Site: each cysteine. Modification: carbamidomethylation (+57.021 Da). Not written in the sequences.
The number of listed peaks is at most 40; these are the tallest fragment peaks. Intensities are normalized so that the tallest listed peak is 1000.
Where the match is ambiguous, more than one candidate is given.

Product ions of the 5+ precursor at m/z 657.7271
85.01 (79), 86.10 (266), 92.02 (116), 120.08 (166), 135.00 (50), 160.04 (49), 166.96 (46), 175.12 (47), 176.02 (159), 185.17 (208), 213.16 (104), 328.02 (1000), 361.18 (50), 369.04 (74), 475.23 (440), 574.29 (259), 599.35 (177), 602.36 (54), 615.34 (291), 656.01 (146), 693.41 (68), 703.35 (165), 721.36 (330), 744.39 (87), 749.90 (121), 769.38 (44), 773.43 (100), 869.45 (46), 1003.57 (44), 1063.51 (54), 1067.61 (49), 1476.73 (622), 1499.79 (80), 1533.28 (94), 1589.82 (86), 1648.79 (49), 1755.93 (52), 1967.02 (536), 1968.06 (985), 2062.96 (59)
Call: VLESAVANAEHNEGADVDDLKVSTVFVNEGR (60%)
Neutral mass: 3283.599 Da
Assignments:
m/z 175.12: y1
m/z 361.18: y3
m/z 475.23: y4
m/z 574.29: y5
m/z 721.36: y6
m/z 213.16: b2
m/z 599.35: b6
m/z 703.35: y6-H2O
m/z 185.17: a2
m/z 86.10: L/I immonium
m/z 120.08: F immonium

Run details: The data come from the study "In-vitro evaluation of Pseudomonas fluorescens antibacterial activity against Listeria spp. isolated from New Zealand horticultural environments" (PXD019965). Source organism: Pseudomonas fluorescens. Pseudomonas fluorescens isolates from an apple packhouse that inhibit Listeria on solid media were profiled by whole-cell lysate proteomics to compare secretion system proteins, especially the type VI secretion system, among strains. Four strains were analysed. Conditions of this sample: material: cells; medium: BHI broth; time: 24 h growth; extract: whole-cell lysate, tryptic digest. Digestion was done with trypsin. Source instrument: TripleTOF 6600.